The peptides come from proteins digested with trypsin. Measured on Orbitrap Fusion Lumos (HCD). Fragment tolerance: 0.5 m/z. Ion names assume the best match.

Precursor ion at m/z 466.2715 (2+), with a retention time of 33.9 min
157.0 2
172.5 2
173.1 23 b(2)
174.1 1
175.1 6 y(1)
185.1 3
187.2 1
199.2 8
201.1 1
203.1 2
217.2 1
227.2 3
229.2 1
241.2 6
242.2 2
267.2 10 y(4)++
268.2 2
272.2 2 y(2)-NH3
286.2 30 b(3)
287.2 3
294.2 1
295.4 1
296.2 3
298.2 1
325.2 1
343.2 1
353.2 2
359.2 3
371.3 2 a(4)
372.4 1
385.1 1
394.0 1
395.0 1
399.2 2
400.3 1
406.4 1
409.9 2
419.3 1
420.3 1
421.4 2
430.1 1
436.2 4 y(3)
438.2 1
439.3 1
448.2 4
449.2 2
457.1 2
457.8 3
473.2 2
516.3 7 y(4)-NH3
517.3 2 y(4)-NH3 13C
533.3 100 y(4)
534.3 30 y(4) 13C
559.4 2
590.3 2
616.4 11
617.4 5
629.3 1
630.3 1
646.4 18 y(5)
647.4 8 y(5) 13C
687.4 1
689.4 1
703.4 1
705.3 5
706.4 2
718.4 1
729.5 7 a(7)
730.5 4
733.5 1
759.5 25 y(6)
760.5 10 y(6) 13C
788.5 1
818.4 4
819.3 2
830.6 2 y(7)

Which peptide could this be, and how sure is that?
TALIPFNR - 0.99

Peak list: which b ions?
b2 and b3.

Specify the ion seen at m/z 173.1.
Peak m/z 173.1 -> b(2): the first 2 residues (TA), charge 1+.

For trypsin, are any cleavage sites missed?
Missed sites: 0.